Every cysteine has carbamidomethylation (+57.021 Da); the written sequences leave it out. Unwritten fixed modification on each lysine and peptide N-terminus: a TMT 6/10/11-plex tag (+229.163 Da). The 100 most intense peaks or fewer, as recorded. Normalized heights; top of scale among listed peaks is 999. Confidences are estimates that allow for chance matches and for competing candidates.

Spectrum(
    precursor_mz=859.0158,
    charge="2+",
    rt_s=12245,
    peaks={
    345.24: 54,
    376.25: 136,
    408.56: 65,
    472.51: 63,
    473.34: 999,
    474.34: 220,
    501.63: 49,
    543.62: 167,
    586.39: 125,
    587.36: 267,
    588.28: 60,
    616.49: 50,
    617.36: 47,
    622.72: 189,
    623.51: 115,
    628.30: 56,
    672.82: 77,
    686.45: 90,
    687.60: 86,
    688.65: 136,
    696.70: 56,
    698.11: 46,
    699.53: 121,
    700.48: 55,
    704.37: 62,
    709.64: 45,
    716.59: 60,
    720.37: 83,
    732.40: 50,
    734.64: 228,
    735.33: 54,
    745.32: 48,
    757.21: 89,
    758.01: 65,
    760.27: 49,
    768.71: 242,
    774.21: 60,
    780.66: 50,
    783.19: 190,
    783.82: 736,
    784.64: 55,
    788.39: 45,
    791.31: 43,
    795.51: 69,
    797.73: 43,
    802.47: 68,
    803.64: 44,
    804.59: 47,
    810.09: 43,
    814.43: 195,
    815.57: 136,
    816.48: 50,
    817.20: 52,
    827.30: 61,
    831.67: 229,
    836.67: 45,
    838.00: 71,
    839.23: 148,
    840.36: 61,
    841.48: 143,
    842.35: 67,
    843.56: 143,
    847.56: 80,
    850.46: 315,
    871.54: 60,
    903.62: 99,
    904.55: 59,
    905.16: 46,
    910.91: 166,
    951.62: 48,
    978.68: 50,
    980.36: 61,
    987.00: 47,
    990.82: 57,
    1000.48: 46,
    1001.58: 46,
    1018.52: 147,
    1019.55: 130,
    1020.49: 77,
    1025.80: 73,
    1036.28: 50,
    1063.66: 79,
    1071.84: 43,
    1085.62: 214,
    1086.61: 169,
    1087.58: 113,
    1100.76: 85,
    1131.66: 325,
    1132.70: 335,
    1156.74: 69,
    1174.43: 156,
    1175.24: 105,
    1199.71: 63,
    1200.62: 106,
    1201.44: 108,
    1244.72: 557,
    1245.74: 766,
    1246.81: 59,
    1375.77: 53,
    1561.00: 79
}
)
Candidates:
1. DIEVQGFLIPK (prob. 0.99)
PTMs: only the fixed ones; Calculated monoisotopic mass: 1716.0228 Da; Error: -3.3 ppm; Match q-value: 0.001; Measured neutral mass: 1716.017 Da
Matched peaks: y1 at 376.25, y2 at 473.34, y3 at 586.39, y4 at 699.53, y6 at 903.62, b1 at 345.24, b3 at 587.36, b4 at 686.45, b5 at 814.43, b6 at 871.54, b7 at 1018.52, b8 at 1131.66, b9 at 1244.72, b7-H2O at 1000.48, precursor-H2O^2 at 850.46, y2 isotope at 474.34, b3 isotope at 588.28, y4 isotope at 700.48, y6 isotope at 904.55

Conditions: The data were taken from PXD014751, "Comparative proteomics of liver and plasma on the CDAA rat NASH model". The sample was sourced from Rattus norvegicus. Conditions of this sample: strain: Han Wistar (RjHan:WI); time: 12 weeks on diet; diet: CDAA and CSAA animals mixed in one TMT plex. Digestion of the proteins employed trypsin. Recorded with CID fragmentation (instrument: Orbitrap Fusion Lumos). Fragment m/z values are accurate only to about 0.5.